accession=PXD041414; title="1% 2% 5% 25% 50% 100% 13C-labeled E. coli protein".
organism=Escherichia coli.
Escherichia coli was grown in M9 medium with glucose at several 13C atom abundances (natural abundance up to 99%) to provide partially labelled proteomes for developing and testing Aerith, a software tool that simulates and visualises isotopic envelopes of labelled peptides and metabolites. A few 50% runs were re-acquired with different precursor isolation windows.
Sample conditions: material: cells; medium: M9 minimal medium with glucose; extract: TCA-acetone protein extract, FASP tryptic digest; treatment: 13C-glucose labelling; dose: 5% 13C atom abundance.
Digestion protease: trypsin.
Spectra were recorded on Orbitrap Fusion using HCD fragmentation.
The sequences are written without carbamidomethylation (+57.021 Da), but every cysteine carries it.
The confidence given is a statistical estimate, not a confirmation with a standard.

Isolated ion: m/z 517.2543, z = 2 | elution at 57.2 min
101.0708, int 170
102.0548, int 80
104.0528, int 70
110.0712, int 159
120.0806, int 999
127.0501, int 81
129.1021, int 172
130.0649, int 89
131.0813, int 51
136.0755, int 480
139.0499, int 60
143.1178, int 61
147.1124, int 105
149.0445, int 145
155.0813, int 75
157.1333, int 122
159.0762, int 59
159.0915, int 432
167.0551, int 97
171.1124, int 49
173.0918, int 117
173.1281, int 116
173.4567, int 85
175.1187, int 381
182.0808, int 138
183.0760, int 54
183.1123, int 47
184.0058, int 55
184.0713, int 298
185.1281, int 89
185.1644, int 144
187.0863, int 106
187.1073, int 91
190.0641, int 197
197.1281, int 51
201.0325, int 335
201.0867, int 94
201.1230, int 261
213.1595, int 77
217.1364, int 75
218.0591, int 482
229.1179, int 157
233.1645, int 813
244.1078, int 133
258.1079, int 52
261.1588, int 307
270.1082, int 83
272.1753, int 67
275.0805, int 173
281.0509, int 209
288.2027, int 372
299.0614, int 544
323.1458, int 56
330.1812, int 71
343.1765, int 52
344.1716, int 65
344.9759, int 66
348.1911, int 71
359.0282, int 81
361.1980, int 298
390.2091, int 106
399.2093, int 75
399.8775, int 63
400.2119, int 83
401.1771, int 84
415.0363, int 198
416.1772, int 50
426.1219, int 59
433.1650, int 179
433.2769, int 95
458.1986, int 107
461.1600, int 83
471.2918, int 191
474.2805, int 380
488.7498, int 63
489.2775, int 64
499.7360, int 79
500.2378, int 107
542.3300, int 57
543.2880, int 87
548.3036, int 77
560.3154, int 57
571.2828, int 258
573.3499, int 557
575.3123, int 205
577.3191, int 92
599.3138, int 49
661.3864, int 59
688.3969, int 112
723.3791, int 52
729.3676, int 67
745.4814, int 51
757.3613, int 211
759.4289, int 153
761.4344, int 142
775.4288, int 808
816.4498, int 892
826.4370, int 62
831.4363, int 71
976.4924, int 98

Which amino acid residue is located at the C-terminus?
That is arginine (R).

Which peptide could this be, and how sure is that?
  GCGWVIWR, 0.99

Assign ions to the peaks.
159.0915 (Imm-W); 175.1187 (y1); 190.0641 (a2); 218.0591 (b2); 275.0805 (b3); 343.1765 (internal-GWV); 344.1716 (y2-NH3); 361.1980 (y2); 400.2119 (y6-NH3++); 433.1650 (a4); 461.1600 (b4); 474.2805 (y3); 573.3499 (y4); 759.4289 (y5); 816.4498 (y6)

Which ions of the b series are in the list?
b2, b3 and b4.

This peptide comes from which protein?
Glutamate decarboxylase alpha (gadA, P58228), residues 283 to 290 (shared; other genes: 1).